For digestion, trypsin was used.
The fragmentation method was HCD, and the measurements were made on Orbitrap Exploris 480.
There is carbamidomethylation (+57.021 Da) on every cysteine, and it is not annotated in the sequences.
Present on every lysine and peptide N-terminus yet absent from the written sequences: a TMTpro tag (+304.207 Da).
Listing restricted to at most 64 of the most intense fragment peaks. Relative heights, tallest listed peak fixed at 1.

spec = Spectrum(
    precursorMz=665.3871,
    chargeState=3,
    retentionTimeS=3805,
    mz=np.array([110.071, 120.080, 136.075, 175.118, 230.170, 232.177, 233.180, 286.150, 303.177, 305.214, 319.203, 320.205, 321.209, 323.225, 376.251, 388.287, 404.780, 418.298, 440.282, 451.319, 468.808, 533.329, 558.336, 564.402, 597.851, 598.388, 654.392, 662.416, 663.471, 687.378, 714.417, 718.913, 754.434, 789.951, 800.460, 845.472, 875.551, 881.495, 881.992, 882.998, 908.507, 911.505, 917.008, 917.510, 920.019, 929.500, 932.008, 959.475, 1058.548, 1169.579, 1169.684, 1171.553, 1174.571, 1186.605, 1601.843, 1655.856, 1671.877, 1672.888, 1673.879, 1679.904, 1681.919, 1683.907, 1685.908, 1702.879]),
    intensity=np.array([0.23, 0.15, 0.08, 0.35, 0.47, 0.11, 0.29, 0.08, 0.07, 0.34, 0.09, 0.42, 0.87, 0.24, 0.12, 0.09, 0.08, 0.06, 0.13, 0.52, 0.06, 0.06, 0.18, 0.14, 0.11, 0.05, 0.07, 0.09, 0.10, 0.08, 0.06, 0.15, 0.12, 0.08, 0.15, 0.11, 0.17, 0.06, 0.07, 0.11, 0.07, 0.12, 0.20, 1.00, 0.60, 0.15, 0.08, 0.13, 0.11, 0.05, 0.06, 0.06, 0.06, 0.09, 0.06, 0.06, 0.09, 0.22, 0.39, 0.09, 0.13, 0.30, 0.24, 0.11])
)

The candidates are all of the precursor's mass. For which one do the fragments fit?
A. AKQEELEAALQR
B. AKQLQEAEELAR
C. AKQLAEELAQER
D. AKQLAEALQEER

Candidate A: AKQEELEAALQR.

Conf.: almost certain
Assigned peaks: {"y1": 175.118, "intact tag": 305.214, "y5": 558.336, "y8": 929.500, "y7": 800.460, "b7^2": 718.913, "b1": 376.251, "b8^2": 754.434, "b5^2": 597.851, "y9": 1058.548, "y10": 1186.605, "b9^2": 789.951, "y2-NH3": 286.150, "b2^2": 404.780, "y6": 687.378, "b6^2": 654.392, "y2": 303.177, "b4^2": 533.329, "b3^2": 468.808, "y10-NH3": 1169.579}